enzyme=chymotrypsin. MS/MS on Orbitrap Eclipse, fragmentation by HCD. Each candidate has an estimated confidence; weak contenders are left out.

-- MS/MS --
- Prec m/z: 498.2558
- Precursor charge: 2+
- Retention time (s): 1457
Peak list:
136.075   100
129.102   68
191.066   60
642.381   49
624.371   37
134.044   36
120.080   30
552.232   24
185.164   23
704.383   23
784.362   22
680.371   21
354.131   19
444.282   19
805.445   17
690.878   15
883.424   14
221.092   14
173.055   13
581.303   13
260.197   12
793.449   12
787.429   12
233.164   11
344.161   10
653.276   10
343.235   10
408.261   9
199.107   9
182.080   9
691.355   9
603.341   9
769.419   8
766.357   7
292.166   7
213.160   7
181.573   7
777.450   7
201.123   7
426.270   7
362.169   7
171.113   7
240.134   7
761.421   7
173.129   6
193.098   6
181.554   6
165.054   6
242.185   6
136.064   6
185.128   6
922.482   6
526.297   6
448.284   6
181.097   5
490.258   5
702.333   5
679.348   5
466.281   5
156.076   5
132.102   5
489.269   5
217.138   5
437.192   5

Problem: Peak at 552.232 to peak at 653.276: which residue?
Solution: With a residue mass of 101.048, threonine (T) matches the gap of 101.044.

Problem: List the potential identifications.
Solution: KLTTPTYGD (firm)

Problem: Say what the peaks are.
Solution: y1 (134.044) | Y immonium (136.075) | TP-28 internal (171.113) | y2-18 (173.055) | TP-18 internal (181.097) | y2 (191.066) | YG-28 internal (193.098) | TP internal (199.107) | YG internal (221.092) | b2 (242.185) | b3 (343.235) | PTY-18 internal (344.161) | y3 (354.131) | PTY internal (362.169) | b4-18 (426.270) | b4 (444.282) | y5 (552.232) | b6-18 (624.371) | b6 (642.381) | y6 (653.276) | a7 (777.450) | b7-18 (787.429) | b7 (805.445)

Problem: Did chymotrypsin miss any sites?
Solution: n = 2; after L2 and Y7.

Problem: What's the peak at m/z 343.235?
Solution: At m/z 343.235: b3, corresponding to the first 3 residues (KLT), charge 1+.